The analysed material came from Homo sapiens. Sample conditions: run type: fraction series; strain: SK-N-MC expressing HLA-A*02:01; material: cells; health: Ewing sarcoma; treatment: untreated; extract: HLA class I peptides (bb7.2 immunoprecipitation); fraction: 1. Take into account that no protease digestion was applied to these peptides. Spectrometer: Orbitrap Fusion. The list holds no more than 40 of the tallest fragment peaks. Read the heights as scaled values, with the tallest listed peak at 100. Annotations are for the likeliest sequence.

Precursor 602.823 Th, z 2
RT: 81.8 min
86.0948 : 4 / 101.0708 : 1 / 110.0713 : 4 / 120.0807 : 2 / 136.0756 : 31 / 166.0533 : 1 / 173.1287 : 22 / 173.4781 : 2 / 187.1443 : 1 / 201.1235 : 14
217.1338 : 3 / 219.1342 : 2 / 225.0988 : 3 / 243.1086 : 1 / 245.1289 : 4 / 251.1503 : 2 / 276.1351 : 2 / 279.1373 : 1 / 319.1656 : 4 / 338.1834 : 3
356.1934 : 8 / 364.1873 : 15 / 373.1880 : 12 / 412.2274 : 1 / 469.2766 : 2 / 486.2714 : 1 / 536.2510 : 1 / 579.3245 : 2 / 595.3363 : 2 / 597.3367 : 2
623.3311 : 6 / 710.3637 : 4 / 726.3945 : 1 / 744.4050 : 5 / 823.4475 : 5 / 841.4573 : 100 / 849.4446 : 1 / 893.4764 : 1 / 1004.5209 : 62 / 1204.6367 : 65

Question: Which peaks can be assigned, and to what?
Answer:
86.0948,immonium L/I
101.0708,immonium Q
110.0713,immonium H
120.0807,immonium F
136.0756,immonium Y
173.1287,a2
201.1235,b2
217.1338,PF-CO internal
219.1342,y2
225.0988,HS internal
245.1289,PF internal
251.1503,IH internal
276.1351,FQ internal
338.1834,y3-H2O
356.1934,y3
364.1873,b3
373.1880,PFQ internal
412.2274,y7-H2O++
469.2766,y4
486.2714,PFQI internal
536.2510,YPFQ internal
579.3245,y5-H2O
597.3367,y5
623.3311,PFQIH internal
710.3637,PFQIHS internal
726.3945,y6-H2O
744.4050,y6
823.4475,y7-H2O
841.4573,y7
849.4446,b7
1004.5209,y8
1204.6367,parent

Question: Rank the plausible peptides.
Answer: SLYPFQIHSI
Match probability: 99%